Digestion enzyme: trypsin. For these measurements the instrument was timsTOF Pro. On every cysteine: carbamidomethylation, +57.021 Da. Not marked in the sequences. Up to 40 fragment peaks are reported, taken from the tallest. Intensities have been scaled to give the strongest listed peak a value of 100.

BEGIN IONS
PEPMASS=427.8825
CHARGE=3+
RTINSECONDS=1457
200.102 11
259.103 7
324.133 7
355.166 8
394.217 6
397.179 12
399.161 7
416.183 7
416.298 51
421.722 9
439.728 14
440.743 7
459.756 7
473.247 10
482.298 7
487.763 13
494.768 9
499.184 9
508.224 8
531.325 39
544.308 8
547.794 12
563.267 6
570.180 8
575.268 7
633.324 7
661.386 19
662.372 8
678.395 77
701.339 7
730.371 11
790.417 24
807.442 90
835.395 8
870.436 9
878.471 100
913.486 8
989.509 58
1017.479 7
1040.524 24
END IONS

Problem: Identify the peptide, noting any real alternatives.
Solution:
* GMSQAEFDKLR: 0.99

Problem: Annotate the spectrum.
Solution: 200.102 [internal-QA] | 416.298 [y3+] | 494.768 [y8-H2O++] | 531.325 [y4+] | 678.395 [y5+] | 790.417 [y6-NH3+] | 807.442 [y6+] | 878.471 [y7+] | 989.509 [y8-NH3+]